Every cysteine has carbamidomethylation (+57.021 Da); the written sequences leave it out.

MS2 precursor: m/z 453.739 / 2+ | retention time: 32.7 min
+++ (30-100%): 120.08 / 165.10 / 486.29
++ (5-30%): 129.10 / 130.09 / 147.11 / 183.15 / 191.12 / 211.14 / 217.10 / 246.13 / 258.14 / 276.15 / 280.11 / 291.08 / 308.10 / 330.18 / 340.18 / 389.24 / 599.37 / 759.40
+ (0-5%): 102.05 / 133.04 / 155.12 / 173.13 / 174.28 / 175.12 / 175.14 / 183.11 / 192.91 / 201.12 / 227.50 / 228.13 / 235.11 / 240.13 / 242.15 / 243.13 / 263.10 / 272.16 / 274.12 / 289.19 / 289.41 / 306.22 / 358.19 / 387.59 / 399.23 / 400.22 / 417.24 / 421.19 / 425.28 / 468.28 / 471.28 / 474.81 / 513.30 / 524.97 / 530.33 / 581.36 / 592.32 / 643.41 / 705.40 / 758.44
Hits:
- FCIPLEK (99%)
PTMs: only the fixed ones | Elemental formula: C42H67N9O11S | Theoretical neutral mass: 905.4681 Da | Bonds covered: 6 of 6 | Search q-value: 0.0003 | From protein: Phosphatidate phosphatase APP1 catalytic domain-containing protein (Fjoh_1861, A5FIS0) | Taxon: Flavobacterium johnsoniae | Order not shown by the fragments: none
Marked peaks: 147.11 -> y1, 276.15 -> y2, 389.24 -> y3, 486.29 -> y4, 599.37 -> y5, 759.40 -> y6, 308.10 -> b2, 421.19 -> b3, 129.10 -> y1-H2O, 130.09 -> y1-NH3, 258.14 -> y2-H2O, 468.28 -> y4-H2O, 581.36 -> y5-H2O, 280.11 -> a2, 183.15 -> int(IP-CO), 211.14 -> int(IP), 243.13 -> int(LE), 246.13 -> int(CI-CO), 274.12 -> int(CI), 340.18 -> int(PLE), 102.05 -> immonium E, 120.08 -> immonium F, 133.04 -> immonium C(cam)

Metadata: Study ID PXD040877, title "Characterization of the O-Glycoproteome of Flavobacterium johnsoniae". The sample was prepared from Flavobacterium johnsoniae UW101. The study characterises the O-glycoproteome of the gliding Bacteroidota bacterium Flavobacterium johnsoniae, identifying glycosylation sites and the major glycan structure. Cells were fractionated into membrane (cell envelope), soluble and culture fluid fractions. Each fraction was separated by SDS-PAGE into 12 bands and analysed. Conditions of this sample: strain: UW101; material: soluble fraction; extract: SDS-PAGE gel bands, trypsin digest. Protease: trypsin. MS instrument: Orbitrap Fusion Lumos.